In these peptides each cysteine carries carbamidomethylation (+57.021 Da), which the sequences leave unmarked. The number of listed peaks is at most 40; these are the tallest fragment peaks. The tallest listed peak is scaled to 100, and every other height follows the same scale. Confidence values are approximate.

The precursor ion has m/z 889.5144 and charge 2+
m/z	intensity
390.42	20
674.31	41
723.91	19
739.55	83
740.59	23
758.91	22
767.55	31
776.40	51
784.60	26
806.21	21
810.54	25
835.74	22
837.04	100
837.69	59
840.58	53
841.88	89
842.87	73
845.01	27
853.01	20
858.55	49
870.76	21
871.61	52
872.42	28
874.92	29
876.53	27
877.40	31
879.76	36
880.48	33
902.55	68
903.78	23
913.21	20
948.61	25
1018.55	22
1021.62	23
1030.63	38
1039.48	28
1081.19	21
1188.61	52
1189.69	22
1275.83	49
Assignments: 390.42 b3; 739.55 y7; 740.59 y7 13C; 776.40 y14²⁺; 858.55 b8-H2O; 876.53 b8; 880.48 precursor-H2O²⁺; 902.55 y8; 1021.62 b9-H2O; 1030.63 y9; 1039.48 b9; 1188.61 y11; 1189.69 y11 13C; 1275.83 y12
Proposed sequence: LLYLSGTQYPILGALR, good
Modifications: none | Monoisotopic mass: 1777.0138 Da | Matched intensity: 38% | Backbone bonds with an ion: 7 of 15 | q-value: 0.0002 | Source protein: adenylate kinase (KP509_13G038800, A0A8T2TKA4) | Species: Ceratopteris richardii | Measured neutral mass: 1777.014 Da

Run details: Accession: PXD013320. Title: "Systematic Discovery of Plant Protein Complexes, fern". Source organism: Ceratopteris richardii. Experimental condition: run type: fraction series; material: frond extract; extract: native extract, size exclusion chromatography. Cleavage enzyme: trypsin. The spectra were recorded on Orbitrap Fusion. MS2 resolution: low (0.5 m/z tolerance).